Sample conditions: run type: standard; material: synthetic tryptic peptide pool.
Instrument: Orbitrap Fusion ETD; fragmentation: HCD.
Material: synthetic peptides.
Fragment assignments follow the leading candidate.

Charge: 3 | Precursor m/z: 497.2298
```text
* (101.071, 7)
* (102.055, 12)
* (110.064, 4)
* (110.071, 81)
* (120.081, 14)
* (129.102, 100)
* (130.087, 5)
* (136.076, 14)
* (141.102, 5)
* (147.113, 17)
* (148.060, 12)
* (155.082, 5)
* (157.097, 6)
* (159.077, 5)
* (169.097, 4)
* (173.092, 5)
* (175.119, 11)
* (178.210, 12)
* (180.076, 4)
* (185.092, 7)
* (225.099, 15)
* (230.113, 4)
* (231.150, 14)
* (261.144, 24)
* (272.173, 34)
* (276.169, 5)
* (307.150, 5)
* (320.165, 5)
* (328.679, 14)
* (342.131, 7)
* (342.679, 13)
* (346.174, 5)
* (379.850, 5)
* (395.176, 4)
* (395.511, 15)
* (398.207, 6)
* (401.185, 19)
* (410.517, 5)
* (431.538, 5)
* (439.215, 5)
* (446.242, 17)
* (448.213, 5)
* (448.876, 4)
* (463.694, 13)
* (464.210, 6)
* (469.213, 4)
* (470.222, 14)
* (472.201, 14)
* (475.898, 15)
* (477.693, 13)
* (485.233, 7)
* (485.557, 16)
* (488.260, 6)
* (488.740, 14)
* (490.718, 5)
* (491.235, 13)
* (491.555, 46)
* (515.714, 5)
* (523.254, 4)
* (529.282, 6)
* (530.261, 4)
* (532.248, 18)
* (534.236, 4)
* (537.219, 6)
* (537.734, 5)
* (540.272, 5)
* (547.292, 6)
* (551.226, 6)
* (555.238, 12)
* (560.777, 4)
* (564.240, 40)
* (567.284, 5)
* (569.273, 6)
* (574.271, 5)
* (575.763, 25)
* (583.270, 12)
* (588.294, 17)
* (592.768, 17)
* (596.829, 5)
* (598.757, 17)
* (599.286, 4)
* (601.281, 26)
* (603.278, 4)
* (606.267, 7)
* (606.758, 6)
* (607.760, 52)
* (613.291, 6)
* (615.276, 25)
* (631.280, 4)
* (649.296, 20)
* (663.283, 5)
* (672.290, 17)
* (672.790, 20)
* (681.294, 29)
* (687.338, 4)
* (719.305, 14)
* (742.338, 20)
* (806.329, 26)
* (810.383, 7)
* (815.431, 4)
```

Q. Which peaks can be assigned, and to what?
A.
y1+ +E	148.06
y2+ +L	261.14
y3+ +H	398.21
y4+ +S	485.23
y6+ +SM(ox)	719.31
y7+ +S	806.33
y8++ +H	472.20
y9++ +S	515.71
y10++ +P	564.24
y11++ +S	607.76
y12++ +F	681.29
b2+ +KF	276.17
b5+ +SPS	547.29
b6++ +H	342.68
b11++	615.28
y7-CH4SO+	742.34
y10-CH4SO++	532.25
y10-H2O++	555.24
y11-CH4SO++	575.76
y11-H2O++	598.76
y12-CH4SO++	649.30
y12-H2O++	672.29
b3-NH3+	346.17
b5-H2O+	529.28
b5-NH3+	530.26
b10-H2O++	537.73
b11-H2O++	606.27
b11-NH3++	606.76
b12-NH3++	663.28
precursor-CH4SO+++	475.90
precursor-H2O+++	491.24
precursor-NH3+++	491.56
internal SP-CO	157.10
internal SP	185.09
internal SH	225.10
immonium E	102.06
immonium H	110.07
immonium F	120.08
y12-H2O++ isotope	672.79

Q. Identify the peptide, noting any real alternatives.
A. KFSPSHSSM(ox)SHLE (confidence 0.99)

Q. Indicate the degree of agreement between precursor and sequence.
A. m/z (calc) = 497.2295; error = +0.6 ppm.

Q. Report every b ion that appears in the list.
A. b2, b5, b6 and b11.

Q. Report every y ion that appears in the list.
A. y1, y2, y3, y4, y6, y7, y8, y9, y10, y11 and y12.